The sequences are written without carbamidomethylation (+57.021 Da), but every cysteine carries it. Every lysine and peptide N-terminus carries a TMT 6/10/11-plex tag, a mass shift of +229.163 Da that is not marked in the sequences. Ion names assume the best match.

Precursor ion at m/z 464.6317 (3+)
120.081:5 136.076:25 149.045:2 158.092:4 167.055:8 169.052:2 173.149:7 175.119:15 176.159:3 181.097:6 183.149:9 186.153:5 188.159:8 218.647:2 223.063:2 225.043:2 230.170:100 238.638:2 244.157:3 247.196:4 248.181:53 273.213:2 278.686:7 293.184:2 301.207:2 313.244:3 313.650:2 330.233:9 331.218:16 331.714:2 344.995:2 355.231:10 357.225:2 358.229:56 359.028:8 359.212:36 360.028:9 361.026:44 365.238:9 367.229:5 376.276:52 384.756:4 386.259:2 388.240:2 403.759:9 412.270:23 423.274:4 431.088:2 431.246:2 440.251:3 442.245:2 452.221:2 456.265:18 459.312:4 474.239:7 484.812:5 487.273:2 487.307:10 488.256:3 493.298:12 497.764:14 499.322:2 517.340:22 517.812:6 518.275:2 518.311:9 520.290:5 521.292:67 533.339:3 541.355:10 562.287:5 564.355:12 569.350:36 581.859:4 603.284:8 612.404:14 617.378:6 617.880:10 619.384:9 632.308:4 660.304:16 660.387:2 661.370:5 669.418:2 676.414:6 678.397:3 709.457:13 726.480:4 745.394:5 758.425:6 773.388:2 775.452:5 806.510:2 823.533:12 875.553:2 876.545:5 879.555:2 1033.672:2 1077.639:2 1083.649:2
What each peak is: 230.170: cleaved tag; 331.218: a1; 355.231: y4-NH3++; 359.212: b1; 376.276: y1; 403.759: y5-NH3++; 412.270: y5++; 456.265: b2; 517.340: y7++; 541.355: a3; 569.350: b3; 612.404: y3-NH3; 709.457: y4-NH3; 726.480: y4; 806.510: y5-NH3; 823.533: y5; 1033.672: y7
Top hit: EPLPPPRK
Conf.: high, 95%
Elemental formula: C59[13C]8H112N14[15N]2O15
Monoisotopic mass: 1390.8702 Da
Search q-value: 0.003
Neutral mass: 1390.873 Da
Order not shown by the fragments: P5-R7

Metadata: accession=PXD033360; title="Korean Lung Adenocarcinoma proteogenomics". Species of origin: Homo sapiens. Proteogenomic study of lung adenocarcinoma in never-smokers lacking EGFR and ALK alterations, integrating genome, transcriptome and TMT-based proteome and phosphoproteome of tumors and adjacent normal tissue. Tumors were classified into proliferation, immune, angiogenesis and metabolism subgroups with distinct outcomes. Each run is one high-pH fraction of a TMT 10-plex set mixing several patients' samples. Sample details: material: lung tissue; clinical group: never-smoker lung adenocarcinoma without EGFR or ALK alteration; extract: tryptic peptides, high-pH reversed-phase fraction, global proteome; fraction: 22. Digestion was done with trypsin. Instrument and fragmentation method: Q Exactive, HCD.